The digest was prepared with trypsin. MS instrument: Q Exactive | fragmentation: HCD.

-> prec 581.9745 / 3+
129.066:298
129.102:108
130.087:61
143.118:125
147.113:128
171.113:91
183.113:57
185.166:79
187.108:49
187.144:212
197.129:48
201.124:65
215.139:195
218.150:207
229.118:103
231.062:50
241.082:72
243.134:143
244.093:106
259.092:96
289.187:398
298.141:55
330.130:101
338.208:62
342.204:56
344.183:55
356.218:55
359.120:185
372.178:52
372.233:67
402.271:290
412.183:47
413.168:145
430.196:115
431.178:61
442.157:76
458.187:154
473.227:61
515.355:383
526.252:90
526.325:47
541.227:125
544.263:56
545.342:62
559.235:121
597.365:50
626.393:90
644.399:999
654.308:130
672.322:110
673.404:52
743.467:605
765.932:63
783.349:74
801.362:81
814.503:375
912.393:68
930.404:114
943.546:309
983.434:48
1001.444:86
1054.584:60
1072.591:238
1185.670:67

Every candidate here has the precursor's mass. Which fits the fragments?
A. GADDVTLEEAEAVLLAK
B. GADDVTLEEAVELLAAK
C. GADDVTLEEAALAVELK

Answer B: GADDVTLEEAVELLAAK. Matched fragment ions of the b and y series: 17 for A, 21 for B and 16 for C.

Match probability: 0.99
Assignments: y1+ = 147.113, y2+ = 218.150, y3+ = 289.187, y4+ = 402.271, y5+ = 515.355, y6+ = 644.399, y7+ = 743.467, y7++ = 372.233, y8+ = 814.503, y9+ = 943.546, y10+ = 1072.591, y11+ = 1185.670, b2+ = 129.066, b3+ = 244.093, b4+ = 359.120, b5+ = 458.187, b6+ = 559.235, b7+ = 672.322, b8+ = 801.362, b9+ = 930.404, b10+ = 1001.444, y1-H2O+ = 129.102, y1-NH3+ = 130.087, y2-NH3+ = 201.124, y6-H2O+ = 626.393, y10-H2O+ = 1054.584, b6-H2O+ = 541.227, b7-H2O+ = 654.308, b8-H2O+ = 783.349, b9-H2O+ = 912.393, b10-H2O+ = 983.434, a5+ = 430.196, int. AV-CO = 143.118, int. AV = 171.113, int. TL-CO = 187.144, int. TL-H2O = 197.129, int. TL = 215.139, int. VE = 229.118, int. DD = 231.062, int. EE-H2O = 241.082, int. LE = 243.134, int. EE = 259.092, int. DDV = 330.130, int. ELL-H2O = 338.208, int. VEL = 342.204, int. TLE = 344.183, int. ELL = 356.218, int. LEE = 372.178, int. DDVT = 431.178, int. TLEE = 473.227